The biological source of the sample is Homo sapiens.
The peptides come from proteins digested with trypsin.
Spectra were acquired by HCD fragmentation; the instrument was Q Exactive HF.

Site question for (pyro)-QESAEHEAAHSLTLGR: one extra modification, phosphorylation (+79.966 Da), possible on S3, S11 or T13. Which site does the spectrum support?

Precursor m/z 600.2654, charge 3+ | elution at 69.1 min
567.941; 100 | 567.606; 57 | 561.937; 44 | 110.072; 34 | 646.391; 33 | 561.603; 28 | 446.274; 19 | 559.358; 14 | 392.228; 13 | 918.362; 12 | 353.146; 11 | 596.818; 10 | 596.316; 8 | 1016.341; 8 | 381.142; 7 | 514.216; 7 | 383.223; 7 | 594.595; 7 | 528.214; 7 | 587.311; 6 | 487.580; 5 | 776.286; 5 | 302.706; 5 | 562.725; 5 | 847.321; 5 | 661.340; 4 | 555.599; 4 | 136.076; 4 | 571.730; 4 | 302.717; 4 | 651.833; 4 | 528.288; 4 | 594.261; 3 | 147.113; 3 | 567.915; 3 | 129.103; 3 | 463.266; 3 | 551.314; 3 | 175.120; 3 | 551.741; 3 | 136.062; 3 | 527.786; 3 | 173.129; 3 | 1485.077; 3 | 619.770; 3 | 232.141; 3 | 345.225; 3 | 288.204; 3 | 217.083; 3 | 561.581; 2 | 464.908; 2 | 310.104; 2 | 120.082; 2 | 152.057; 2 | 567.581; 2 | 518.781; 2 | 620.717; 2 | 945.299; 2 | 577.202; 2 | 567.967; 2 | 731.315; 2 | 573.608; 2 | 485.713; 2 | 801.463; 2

y7++ at 392.228, y11++ at 596.316 and y6 at 646.391 can be explained by S3 but not by S11. Take y4 at 446.274, y5 at 559.358 and y6 at 646.391: this evidence fits S3 and not T13. The modification is on S3: (pyro)-QES(ph)AEHEAAHSLTLGR.

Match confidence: confident
Peak identities: 110.072 -> Imm-H | 175.120 -> y1 | 232.141 -> y2 | 310.104 -> b3-H3PO4 | 345.225 -> y3 | 381.142 -> b4-H3PO4 | 383.223 -> y7-H2O++ | 392.228 -> y7++ | 446.274 -> y4 | 463.266 -> y9++ | 518.781 -> y10-H2O++ | 527.786 -> y10++ | 528.214 -> b10-H3PO4++ | 528.288 -> y10++ M+1 | 559.358 -> y5 | 567.606 -> precursor-H3PO4+++ | 567.941 -> precursor-H3PO4+++ M+1 | 571.730 -> b11-H3PO4++ | 577.202 -> b10++ | 587.311 -> y11-H2O++ | 594.261 -> precursor-H2O+++ | 594.595 -> precursor-NH3+++ | 596.316 -> y11++ | 596.818 -> y11++ M+1 | 620.717 -> b11++ | 646.391 -> y6 | 651.833 -> y12-H2O++ | 776.286 -> b7-H3PO4 | 847.321 -> b8-H3PO4 | 918.362 -> b9-H3PO4 | 945.299 -> b8 | 1016.341 -> b9